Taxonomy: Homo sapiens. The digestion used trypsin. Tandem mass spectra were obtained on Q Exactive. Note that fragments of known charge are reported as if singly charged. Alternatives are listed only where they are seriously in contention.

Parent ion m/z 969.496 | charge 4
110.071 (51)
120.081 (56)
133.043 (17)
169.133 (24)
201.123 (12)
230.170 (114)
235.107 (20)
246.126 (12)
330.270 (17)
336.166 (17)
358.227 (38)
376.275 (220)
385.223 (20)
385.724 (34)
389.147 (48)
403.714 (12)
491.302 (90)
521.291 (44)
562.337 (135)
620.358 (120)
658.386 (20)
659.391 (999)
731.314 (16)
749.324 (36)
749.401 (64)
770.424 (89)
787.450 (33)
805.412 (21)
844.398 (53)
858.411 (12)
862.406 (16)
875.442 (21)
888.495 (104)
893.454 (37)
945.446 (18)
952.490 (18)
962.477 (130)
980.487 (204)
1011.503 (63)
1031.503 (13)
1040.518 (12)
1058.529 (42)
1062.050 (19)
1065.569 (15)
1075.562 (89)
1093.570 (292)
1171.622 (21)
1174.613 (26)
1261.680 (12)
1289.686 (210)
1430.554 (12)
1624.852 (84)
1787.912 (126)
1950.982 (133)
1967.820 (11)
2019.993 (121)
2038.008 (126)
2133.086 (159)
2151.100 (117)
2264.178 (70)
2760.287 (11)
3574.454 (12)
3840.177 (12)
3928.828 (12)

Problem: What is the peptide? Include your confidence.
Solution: [TMT6plex]-QYVEGSSIPVPTHYYSIITSC[Carbamidomethyl]LDFTQPADK[TMT6plex] (99%)

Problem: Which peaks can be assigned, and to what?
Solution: 376.275 -> y1, 491.302 -> y2, 562.337 -> y3, 659.391 -> y4, 787.450 -> y5, 888.495 -> y6, 358.227 -> b1, 521.291 -> b2, 620.358 -> b3, 749.401 -> b4, 893.454 -> b6, 980.487 -> b7, 1093.570 -> b8, 1289.686 -> b10, 1624.852 -> b13, 1787.912 -> b14, 1950.982 -> b15, 2038.008 -> b16, 2151.100 -> b17, 2264.178 -> b18, 770.424 -> y5-NH3, 385.223 -> y5-H2O^2, 875.442 -> b6-H2O, 962.477 -> b7-H2O, 1075.562 -> b8-H2O, 2019.993 -> b16-H2O, 2133.086 -> b17-H2O, 952.490 -> a7, 1065.569 -> a8, 201.123 -> int. SI, 336.166 -> int. PTH, 389.147 -> int. C[Carbamidomethyl]LD, 749.324 -> int. PTHYYS, 110.071 -> H immonium, 120.081 -> F immonium, 133.043 -> C(cam) immonium, 230.170 -> whole tag

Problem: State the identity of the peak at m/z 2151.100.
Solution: m/z 2151.100 is labelled b17, which refers to the first 17 residues (QYVEGSSIPVPTHYYSI), charge 1+.